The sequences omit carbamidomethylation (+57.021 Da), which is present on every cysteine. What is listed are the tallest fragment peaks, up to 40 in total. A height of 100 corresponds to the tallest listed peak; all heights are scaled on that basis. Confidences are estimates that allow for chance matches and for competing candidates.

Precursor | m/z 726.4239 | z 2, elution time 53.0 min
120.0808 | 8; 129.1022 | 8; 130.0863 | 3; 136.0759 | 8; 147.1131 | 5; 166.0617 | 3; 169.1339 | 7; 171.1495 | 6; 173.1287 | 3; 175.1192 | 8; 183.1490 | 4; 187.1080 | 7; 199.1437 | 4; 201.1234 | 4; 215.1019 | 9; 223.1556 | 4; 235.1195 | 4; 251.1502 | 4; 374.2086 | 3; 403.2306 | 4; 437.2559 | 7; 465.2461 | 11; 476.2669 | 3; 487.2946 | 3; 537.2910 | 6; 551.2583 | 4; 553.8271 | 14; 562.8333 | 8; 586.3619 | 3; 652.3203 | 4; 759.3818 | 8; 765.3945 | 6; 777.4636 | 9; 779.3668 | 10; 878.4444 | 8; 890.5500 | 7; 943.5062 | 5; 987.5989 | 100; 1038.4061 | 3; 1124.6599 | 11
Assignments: 136.0759 = immonium Y, 171.1495 = internal-VV-CO, 175.1192 = y1, 187.1080 = a2, 199.1437 = internal-VV, 215.1019 = b2, 223.1556 = internal-IH-CO, 235.1195 = internal-HP, 251.1502 = internal-IH, 374.2086 = internal-PIY, 465.2461 = b4, 476.2669 = b8++, 487.2946 = internal-PIYI, 562.8333 = y10++, 586.3619 = internal-PIYIV, 777.4636 = y7, 890.5500 = y8, 987.5989 = y9, 1124.6599 = y10
Peptide: DVIHPIYIVVAGR
ID confidence: 99%
Formula: C68H110N18O17
Matched intensity: 63%
Cleavages seen: 7 of 12
Measured neutral mass: 1450.833 Da
Peptide ends: one end was not made by the enzyme
Stretches of unproven order: D1-V2, Y7-I8, V9-G12

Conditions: Experimental condition: organism: Metallosphaera javensis; material: whole cells; treatment: none (host monoculture). Digestion protease: trypsin. Setup: Orbitrap Exploris 480, HCD.